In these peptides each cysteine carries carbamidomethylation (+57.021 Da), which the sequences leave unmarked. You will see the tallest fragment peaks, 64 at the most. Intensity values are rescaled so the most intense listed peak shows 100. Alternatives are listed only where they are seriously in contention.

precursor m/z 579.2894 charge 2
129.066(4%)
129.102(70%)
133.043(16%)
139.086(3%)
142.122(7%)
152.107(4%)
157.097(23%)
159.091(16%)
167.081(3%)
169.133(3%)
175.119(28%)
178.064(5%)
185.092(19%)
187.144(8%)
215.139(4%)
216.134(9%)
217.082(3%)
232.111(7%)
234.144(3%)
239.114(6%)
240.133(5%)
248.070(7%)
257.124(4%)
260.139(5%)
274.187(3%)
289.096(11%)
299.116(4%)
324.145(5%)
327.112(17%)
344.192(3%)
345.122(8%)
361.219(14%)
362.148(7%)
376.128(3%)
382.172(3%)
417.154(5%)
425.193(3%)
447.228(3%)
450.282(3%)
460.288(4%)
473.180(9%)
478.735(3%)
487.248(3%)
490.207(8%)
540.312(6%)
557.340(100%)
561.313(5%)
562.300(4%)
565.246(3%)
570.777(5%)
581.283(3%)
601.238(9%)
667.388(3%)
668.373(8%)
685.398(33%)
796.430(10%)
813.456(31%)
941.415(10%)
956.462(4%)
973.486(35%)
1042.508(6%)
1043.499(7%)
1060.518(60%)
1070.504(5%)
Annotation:
175.119,y1
274.187,y2
361.219,y3
460.288,y4
557.340,y5
685.398,y6
813.456,y7
973.486,y8
487.248,y8^2
1060.518,y9
185.092,b2
345.122,b3
473.180,b4
601.238,b5
344.192,y3-17
540.312,y5-17
667.388,y6-18
668.373,y6-17
796.430,y7-17
956.462,y8-17
478.735,y8-17^2
1042.508,y9-18
1043.499,y9-17
167.081,b2-18
327.112,b3-18
157.097,a2
570.777,precursor-17^2
248.070,internal SC
257.124,internal QQ
289.096,internal CQ
376.128,internal SCQ
417.154,internal CQQ
133.043,Imm-C(cam)
Candidate sequences:
#1 PSCQQPVSVR [99%]
Mods: only the fixed ones | Molecular formula: C47H80N16O16S | Matched intensity: 69% | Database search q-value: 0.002 | Protein match: Sec1-like protein (O62547) | Position in protein: 511-520 | Precursor neutral mass: 1156.564 Da | Order taken from the database: none

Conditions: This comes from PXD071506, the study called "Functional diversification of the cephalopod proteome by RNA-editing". The study's record names Homo sapiens and Doryteuthis pealeii. Proteins were cut into peptides with trypsin. The spectra come from Orbitrap Exploris 480, and fragmentation was by HCD.